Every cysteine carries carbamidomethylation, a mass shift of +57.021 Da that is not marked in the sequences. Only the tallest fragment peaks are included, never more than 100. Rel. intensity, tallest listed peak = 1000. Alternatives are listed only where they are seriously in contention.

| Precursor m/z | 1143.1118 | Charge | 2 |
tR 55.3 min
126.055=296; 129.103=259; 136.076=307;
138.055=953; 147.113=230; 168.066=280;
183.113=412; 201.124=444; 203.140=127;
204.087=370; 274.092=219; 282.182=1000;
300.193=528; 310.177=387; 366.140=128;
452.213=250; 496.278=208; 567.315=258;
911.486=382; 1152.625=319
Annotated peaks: y1-H2O 129.10, immonium Y 136.08, y1 147.11, b2-H2O 183.11, b2 201.12, b3-H2O 282.18, b3 300.19, y2 310.18, y4 496.28, y5 567.32, y9 911.49, y11 1152.63
Candidate sequences:
1. VTVVYAENGTVLQGSTVASVYK 90%
Calculated monoisotopic mass: 2284.1951 Da
Protein: Paraoxonase (PON1, F7DTV1)
Neutral mass: 2284.209 Da
Residues the ladder does not order: V1-T2, V4-V11, L12-Q13, G14-V17, S19-V20

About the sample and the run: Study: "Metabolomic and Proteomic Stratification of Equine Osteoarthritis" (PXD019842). This sample is of Equus caballus origin. Experimental condition: material: synovial fluid; extract: ProteoMiner depleted. Protease: trypsin. The instrument used was Q Exactive.